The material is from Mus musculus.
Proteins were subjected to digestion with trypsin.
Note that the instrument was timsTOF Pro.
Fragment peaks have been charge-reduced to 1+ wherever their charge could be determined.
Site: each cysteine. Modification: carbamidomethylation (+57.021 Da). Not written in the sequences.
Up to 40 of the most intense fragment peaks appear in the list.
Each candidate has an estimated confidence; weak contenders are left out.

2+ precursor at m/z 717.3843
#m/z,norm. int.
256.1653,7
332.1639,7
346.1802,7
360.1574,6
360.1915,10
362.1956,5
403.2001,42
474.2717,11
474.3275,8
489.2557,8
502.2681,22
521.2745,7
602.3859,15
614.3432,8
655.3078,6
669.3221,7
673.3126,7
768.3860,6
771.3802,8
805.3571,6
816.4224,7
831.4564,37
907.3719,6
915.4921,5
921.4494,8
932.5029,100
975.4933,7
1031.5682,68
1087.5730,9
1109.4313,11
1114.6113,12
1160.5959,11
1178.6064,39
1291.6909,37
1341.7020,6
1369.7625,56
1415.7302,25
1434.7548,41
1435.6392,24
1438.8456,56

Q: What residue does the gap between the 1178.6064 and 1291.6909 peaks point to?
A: The interval measures 113.0845 and matches leucine or isoleucine (L/I), residue mass 113.0841.

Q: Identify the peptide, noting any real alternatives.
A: AALM[Oxidation]VTNDGATILK (0.99)

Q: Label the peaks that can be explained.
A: 474.3275 [y4], 602.3859 [y6], 831.4564 [y8], 932.5029 [y9], 1031.5682 [y10], 1178.6064 [y11], 1291.6909 [y12], 256.1653 [b3], 403.2001 [b4], 502.2681 [b5], 1114.6113 [y11-CH4SO], 1160.5959 [y11-H2O], 768.3860 [b8-CH4SO], 474.2717 [a5], 332.1639 [internal-ALM[Oxidation]], 360.1915 [internal-LM[Oxidation]V]

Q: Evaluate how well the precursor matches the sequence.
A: The calculated value is m/z 717.3871, and the resulting error is -3.8 ppm.

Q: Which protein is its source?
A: T-complex protein 1 subunit beta (Cct2, P80314), residues 59 to 72.

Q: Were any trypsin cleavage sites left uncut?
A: Count: 0.